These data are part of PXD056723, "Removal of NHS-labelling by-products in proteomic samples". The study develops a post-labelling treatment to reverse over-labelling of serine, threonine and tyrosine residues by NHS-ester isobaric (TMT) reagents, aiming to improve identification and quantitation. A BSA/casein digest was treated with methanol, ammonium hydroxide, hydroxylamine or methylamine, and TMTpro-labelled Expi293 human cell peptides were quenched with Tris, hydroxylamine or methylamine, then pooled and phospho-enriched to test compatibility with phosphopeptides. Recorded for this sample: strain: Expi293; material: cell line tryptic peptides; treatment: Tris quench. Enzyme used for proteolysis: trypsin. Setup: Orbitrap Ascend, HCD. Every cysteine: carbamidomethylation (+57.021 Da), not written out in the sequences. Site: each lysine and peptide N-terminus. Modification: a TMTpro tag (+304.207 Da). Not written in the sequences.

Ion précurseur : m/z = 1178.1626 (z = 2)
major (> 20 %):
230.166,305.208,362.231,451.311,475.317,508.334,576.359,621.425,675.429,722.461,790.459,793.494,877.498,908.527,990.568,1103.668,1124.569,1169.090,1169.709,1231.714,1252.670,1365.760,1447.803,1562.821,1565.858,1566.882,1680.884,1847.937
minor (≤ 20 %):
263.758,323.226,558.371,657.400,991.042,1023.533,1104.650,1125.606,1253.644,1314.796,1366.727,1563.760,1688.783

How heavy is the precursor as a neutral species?
The expression (m/z − 1.00728) × 2 evaluates to 2354.311 Da.

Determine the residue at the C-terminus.
K = lysine.

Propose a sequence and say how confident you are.
GLTVDSILQTDDATLGK
Confidence: 99%
Runners-up: none close

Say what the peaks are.
451.311 y1+; 508.334 y2+; 621.425 y3+; 722.461 y4+; 793.494 y5+; 908.527 y6+; 1252.670 y9+; 1365.760 y10+; 1565.858 y12+; 1680.884 y13+; 362.231 b1+; 475.317 b2+; 576.359 b3+; 675.429 b4+; 790.459 b5+; 877.498 b6+; 990.568 b7+; 1103.668 b8+; 1231.714 b9+; 1447.803 b11+; 1562.821 b12+

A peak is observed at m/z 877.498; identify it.
Ion b6+ is the peak at m/z 877.498: the first 6 residues (GLTVDS), charge 1+.